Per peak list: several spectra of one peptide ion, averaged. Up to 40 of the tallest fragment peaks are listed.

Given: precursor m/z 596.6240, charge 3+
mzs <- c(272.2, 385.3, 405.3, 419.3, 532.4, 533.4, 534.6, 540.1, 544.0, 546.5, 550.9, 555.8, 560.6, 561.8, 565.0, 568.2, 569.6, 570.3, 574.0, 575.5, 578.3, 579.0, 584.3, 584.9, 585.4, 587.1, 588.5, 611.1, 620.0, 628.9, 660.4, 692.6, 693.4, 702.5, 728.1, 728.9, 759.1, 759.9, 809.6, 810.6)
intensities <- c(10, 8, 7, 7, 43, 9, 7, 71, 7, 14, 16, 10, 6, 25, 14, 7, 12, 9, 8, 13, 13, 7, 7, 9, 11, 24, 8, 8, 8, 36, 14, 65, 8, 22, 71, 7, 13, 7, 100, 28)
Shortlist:
- GLYAYEHM[Oxidation]FQFIPR [firm]
Modifications: oxidation on M8
Intensity explained: 69%
Backbone bonds with an ion: 9 of 13
Protein's organism: Schizosaccharomyces pombe
Residues the ladder does not order: G1-L2, H7-F9, P13-R14
Peak annotations: y2 = 272.2, y3 = 385.3, b4 = 405.3, y4 = 532.4, y4 isotope = 533.4, y12^3 = 540.1, y8^2 = 546.5, b9-H2O^2 = 555.8, b9^2 = 565.0, b5 = 568.2, y9^2 = 611.1, b10-H2O^2 = 620.0, b10^2 = 628.9, y5 = 660.4, y10^2 = 692.6, b11^2 = 702.5, y11^2 = 728.1, b12^2 = 759.1, y12^2 = 809.6

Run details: Source organism: Schizosaccharomyces pombe. The spectra were recorded with CID fragmentation. Low-resolution MS/MS; allow 0.5 m/z on fragment masses.